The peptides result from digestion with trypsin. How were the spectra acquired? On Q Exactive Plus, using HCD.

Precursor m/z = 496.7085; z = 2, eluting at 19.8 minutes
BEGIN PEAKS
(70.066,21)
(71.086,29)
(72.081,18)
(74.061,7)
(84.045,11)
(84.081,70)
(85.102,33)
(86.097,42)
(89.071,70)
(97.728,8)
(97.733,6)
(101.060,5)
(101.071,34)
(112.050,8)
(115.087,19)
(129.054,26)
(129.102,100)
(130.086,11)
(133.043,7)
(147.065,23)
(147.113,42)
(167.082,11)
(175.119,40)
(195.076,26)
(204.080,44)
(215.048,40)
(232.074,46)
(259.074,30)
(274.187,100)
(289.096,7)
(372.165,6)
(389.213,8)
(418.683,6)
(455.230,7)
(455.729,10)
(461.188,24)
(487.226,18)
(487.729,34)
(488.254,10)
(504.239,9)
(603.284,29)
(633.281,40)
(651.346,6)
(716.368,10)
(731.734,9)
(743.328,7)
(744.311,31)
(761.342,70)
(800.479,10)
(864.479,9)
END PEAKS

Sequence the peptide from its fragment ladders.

From precursor m/z 496.7085 and charge 2+, the neutral mass comes to 991.402 Da.

In the y series, reading runs from the C-terminus and begins at water plus a proton (19.018):
y1 175.119: +156.101 = R
y2 274.187: +99.068 = V
y3 389.213: +115.026 = D
y4 504.239: +115.026 = D
y5 633.281: +129.042 = E
y6 761.342: +128.061 = Q
The gap from the last y ion to the whole peptide (MH+) is 231.07, which corresponds to perhaps A + C(+57.02) (order unknown)

So far the sequence reads [231.07 Da]QEDDVR, with masses in place of the unread parts.

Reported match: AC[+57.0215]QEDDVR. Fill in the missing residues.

231.07 Da is AC[+57.0215], whose residues add up to 231.068.
Whole peptide: calculated 991.403 Da, measured 991.402.

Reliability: confident
Ion assignments:
175.119,y1
274.187,y2
389.213,y3
504.239,y4
633.281,y5
761.342,y6
461.188,y7 2+
232.074,b2
743.328,y6-H2O
744.311,y6-NH3
372.165,y6-H2O 2+
204.080,a2
72.081,imm. V
84.045,imm. E-H2O
101.071,imm. Q
133.043,imm. C(cam)